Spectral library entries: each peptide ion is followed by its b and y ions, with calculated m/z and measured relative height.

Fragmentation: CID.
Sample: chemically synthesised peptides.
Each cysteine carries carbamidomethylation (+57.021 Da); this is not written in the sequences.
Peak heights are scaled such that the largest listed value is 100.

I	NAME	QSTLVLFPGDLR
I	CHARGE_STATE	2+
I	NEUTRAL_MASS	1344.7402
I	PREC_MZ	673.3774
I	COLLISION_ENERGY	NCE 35
Ion m/z	Relative	Ion
557.304	100	y5
704.373	99	y6
817.457	89	y7
916.525	31	y8
642.382	23	b6
529.298	19	b5
789.451	19	b7
288.203	13	y2
1029.609	7	y9
430.230	6	b4
1058.552	6	b10
1130.657	6	y10
216.098	3	b2
460.251	3	y4
317.146	2	b3
515.308	2	y9^2
403.230	1	y3
565.832	1	y10^2
886.503	1	b8

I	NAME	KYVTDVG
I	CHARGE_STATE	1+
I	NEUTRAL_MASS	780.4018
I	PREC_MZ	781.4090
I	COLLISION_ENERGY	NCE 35
Ion m/z	Relative	Ion
706.377	100	b6
607.309	44	b5
490.251	15	y5
391.234	13	b3
492.282	8	b4
653.314	4	y6
292.166	2	b2

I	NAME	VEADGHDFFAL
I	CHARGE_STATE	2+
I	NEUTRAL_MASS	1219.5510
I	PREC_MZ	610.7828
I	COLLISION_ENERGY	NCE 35
Ion m/z	Relative	Ion
545.235	100	b10^2
1018.427	32	b9
1089.464	25	b10
992.447	20	y9
509.717	12	b9^2
871.358	10	b8
496.727	8	y9^2
203.139	7	y2
229.118	6	b2
350.207	3	y3
497.276	3	y4
806.383	3	y7
921.410	3	y8
300.155	2	b3
362.648	2	b7^2
415.182	2	b4
472.204	2	b5
561.249	2	y10^2
724.290	2	b7

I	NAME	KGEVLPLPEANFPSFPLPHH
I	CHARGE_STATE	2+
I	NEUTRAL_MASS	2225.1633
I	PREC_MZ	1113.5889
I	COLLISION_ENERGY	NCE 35
Ion m/z	Relative	Ion
1699.859	100	y15
1489.722	75	y13
931.478	36	y8
737.456	35	b7
527.319	33	b5
1836.990	31	b17
1036.054	29	b19^2
1295.699	23	b12
1626.853	23	b15
1263.627	15	y11
600.325	14	y5
1049.542	13	y19^2
963.551	12	b9
390.188	11	y3
1078.547	11	y9
850.433	9	y15^2
1192.590	9	y10
906.975	7	y16^2
1812.943	7	y16
745.365	6	y13^2
1148.631	6	b11
747.394	5	y6
834.508	5	b8
1034.588	5	b10
1479.784	5	b14
624.372	4	b6
1392.670	4	y12
1602.806	4	y14
414.235	3	b4
1021.031	3	y18^2
596.799	2	y10^2
1912.012	2	y17
1723.905	1	b16

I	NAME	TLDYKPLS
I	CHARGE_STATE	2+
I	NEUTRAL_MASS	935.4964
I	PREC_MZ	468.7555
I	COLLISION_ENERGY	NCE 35
Ion m/z	Relative	Ion
722.372	100	y6
215.139	31	b2
607.345	11	y5
330.166	9	b3
831.461	6	b7
444.282	4	y4
416.234	3	b7^2
418.232	3	y7^2
316.187	2	y3
493.229	2	b4

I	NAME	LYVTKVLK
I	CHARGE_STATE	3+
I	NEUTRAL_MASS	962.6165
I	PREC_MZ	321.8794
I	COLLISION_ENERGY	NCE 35
Ion m/z	Relative	Ion
425.773	100	y7^2
344.242	79	y6^2
277.155	16	b2
588.408	5	y5
294.708	4	y5^2
359.265	4	y3
147.113	3	y1
130.602	2	y2^2
180.136	2	y3^2
260.197	2	y2
303.186	2	b5^2
487.360	2	y4
244.184	1	y4^2

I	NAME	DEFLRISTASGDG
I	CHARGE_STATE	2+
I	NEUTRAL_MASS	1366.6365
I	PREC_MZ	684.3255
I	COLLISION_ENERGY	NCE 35
Ion m/z	Relative	Ion
1033.531	100	b9
646.810	68	b12^2
861.446	63	b7
774.414	45	b6
661.330	42	b5
962.494	37	b8
507.205	34	y6
335.120	32	y4
1120.563	29	b10
594.237	26	y7
863.422	24	y9
562.291	21	y11^2
707.321	21	y8
406.157	18	y5
505.229	16	b4
392.145	11	b3
432.215	11	y9^2
560.785	11	b10^2
589.296	11	b11^2
976.506	11	y10
488.757	8	y10^2
517.269	8	b9^2
626.812	8	y12^2
1177.585	8	b11
245.077	5	b2
248.088	5	y3
387.711	5	b6^2
481.751	5	b8^2
1123.574	5	y11

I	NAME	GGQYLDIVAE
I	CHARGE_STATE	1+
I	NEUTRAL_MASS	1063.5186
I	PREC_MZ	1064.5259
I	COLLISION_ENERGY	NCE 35
Ion m/z	Relative	Ion
846.436	100	b8
917.473	92	b9
747.367	42	b7
634.283	6	b6
519.256	4	b5
659.361	2	y6
822.424	2	y7

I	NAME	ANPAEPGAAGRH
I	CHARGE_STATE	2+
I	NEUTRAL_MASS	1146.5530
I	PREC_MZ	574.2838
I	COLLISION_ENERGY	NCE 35
Ion m/z	Relative	Ion
481.744	100	y10^2
665.348	65	y7
483.220	18	b5
794.390	9	y8
962.480	5	y10
354.177	4	b4
992.491	4	b11
369.199	3	y3
440.236	3	y4
538.765	3	y11^2
708.331	2	b8
779.368	2	b9
865.427	2	y9
397.699	1	y8^2
511.274	1	y5
568.295	1	y6

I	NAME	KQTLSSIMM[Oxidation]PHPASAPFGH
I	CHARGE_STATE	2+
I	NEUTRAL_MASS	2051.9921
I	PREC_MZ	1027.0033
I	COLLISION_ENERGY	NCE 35
Ion m/z	Relative	Ion
1017.490	100	y10
783.378	96	y8
889.481	59	b8
1270.628	48	b11
1295.566	48	y12
457.219	44	y4
1596.787	37	b15
949.469	33	b18^2
962.956	33	y18^2
758.441	30	b7
898.927	26	y17^2
920.437	26	y9
1164.526	26	y11
1582.714	22	y15
528.257	15	y5
1495.682	15	y14
615.289	11	y6
848.403	11	y16^2
1408.650	11	y13
471.293	7	b4
558.325	7	b5
645.357	7	b6
798.897	7	b15^2
1036.517	7	b9
1438.718	7	b13
1525.750	7	b14
847.424	4	b16^2
1133.569	4	b10
1695.798	4	y16
1796.846	4	y17

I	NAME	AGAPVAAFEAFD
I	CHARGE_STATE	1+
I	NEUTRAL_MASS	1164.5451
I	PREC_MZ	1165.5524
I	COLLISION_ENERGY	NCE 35
Ion m/z	Relative	Ion
1032.515	100	b11
885.446	60	b10
814.409	40	b9
966.457	36	y9
685.367	17	b8
538.298	9	b7
770.336	8	y7
1037.494	6	y10
699.298	5	y6
467.261	4	b6
628.261	2	y5
869.404	2	y8
1094.515	2	y11
396.224	1	b5

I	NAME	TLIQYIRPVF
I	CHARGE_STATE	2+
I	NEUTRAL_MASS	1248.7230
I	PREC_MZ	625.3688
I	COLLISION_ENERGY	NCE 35
Ion m/z	Relative	Ion
518.309	100	y4
888.530	73	b7
362.207	39	y3
922.515	31	y7
794.456	30	y6
542.829	29	b9^2
732.429	26	b6
631.393	18	y5
1035.599	14	y8
215.139	12	b2
328.223	10	b3
456.282	7	b4
493.295	7	b8^2
461.761	4	y7^2
444.769	3	b7^2
574.845	2	y9^2
619.345	2	b5
1084.651	2	b9
265.155	1	y2

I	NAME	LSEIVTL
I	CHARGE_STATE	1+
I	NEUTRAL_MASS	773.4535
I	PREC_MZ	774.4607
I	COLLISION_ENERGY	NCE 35
Ion m/z	Relative	Ion
542.318	100	b5
643.366	58	b6
443.250	25	b4
330.166	18	b3
661.377	6	y6
445.302	4	y4
332.218	3	y3
574.345	2	y5

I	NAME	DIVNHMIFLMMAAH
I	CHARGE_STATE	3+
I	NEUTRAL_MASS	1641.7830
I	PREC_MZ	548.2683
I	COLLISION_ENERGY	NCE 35
Ion m/z	Relative	Ion
707.843	100	y12^2
560.232	94	y5
607.807	83	b10^2
429.191	81	y4
673.316	58	y6
708.845	53	b12^2
485.744	42	b8^2
410.696	39	y7^2
820.384	31	y7
412.210	28	b7^2
970.482	28	b8
823.413	22	b7
337.162	20	y6^2
532.758	20	y9^2
710.329	19	b6
280.620	18	y5^2
298.151	16	y3
1083.566	13	b9
658.309	12	y11^2
542.286	9	b9^2
744.364	9	b13^2
227.114	8	y2
229.118	8	b2
355.668	3	b6^2
579.289	3	b5
156.077	2	y1
215.099	2	y4^2
328.187	2	b3
442.230	2	b4
467.238	2	y8^2
1214.606	2	b10
601.288	1	y10^2